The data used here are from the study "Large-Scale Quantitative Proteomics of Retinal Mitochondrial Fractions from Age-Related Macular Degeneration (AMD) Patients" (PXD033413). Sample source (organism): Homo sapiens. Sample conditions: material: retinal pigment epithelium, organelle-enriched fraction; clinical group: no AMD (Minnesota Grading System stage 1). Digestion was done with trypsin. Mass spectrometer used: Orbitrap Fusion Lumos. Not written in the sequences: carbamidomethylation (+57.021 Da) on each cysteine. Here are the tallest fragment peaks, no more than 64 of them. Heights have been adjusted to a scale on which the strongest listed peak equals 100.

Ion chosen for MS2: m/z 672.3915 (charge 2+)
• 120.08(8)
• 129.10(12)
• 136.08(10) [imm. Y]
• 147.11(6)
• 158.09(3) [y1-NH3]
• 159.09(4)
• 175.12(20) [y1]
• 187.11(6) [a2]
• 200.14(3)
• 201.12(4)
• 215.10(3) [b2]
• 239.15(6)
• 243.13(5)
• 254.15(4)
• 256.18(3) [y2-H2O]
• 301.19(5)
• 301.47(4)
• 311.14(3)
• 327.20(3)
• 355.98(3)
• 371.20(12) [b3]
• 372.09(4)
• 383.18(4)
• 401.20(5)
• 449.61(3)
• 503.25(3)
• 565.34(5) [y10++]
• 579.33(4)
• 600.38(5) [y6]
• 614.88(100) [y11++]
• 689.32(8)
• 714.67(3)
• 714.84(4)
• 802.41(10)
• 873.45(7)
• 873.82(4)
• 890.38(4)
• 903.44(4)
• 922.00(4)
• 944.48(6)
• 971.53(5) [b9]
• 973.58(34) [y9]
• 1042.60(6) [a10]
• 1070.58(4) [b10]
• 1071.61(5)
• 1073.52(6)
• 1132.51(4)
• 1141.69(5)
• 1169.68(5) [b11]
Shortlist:
* DVRPYIVGAVVR 0.99
Mods: none | Monoisotopic mass: 1342.7721 Da | Mass error: -2.7 ppm | Share of listed intensity explained: 57% | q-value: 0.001 | Protein match: Leucine-rich repeat-containing protein 47 (LRRC47, Q8N1G4) | Residues: 331-342 | Residues the ladder does not order: P4-I6, V7-A9